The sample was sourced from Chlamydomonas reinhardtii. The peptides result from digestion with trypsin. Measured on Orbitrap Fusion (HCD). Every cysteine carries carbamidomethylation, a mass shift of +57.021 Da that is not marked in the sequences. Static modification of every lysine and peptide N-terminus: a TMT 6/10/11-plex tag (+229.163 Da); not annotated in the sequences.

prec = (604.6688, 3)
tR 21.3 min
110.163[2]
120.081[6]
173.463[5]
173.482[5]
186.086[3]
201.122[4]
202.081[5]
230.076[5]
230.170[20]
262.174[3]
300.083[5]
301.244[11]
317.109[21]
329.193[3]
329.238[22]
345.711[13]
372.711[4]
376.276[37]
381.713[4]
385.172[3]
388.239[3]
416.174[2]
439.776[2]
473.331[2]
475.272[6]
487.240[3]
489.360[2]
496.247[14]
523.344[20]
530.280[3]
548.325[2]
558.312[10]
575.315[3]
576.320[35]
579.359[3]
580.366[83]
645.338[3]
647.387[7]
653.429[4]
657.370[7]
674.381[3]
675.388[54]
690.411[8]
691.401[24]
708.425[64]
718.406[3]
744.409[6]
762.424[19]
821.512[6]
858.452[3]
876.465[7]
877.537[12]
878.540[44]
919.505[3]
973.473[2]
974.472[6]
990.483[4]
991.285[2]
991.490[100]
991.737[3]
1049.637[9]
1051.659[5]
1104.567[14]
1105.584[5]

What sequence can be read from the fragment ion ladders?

Precursor m/z 604.6688 at 3+ works out to 1810.985 Da neutral mass.

Series: y; read from: C-terminus; start: water plus a proton (19.018):
y1 376.276: +357.258 = K(+229.16)
y2 523.344: +147.068 = F
y3 580.366: +57.022 = G
y4 708.425: +128.059 = Q
y5 821.512: +113.087 = L/I
MH+ minus the last y ion: 990.48 = an unassigned stretch

b ions: N-terminus first, starting mass one proton (1.007):
b2 388.239: +387.232 = a gap, perhaps A + S, or G + T, after taking off the terminal +229.16
b3 475.272: +87.033 = S
b4 576.320: +101.048 = T
b5 675.388: +99.068 = V
b6 762.424: +87.036 = S
b7 876.465: +114.041 = N
b8 991.490: +115.025 = D
b9 1104.567: +113.077 = L/I

These singly charged ions give only part of the sequence: {387.232}STVSNDLQGFK. Read L as L or I.

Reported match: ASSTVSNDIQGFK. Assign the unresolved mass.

387.232 Da is [+229.1629]-AS, whose residues add up to 387.232.
The peptide's calculated mass is 1810.983 Da.

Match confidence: 0.99
Peak labels:
* 120.081 = F immonium
* 186.086 = int. QG
* 201.122 = int. TV
* 202.081 = int. SN
* 230.076 = int. ND
* 230.170 = intact tag
* 262.174 = y2(2+)
* 317.109 = int. SND
* 376.276 = y1
* 388.239 = b2
* 475.272 = b3
* 523.344 = y2
* 548.325 = a4
* 558.312 = b4-H2O
* 576.320 = b4
* 580.366 = y3
* 657.370 = b5-H2O
* 675.388 = b5
* 690.411 = y4-H2O
* 691.401 = y4-NH3
* 708.425 = y4
* 744.409 = b6-H2O
* 762.424 = b6
* 821.512 = y5
* 858.452 = b7-H2O
* 876.465 = b7
* 919.505 = y6-NH3
* 973.473 = b8-H2O
* 974.472 = b8-NH3
* 991.490 = b8
* 1104.567 = b9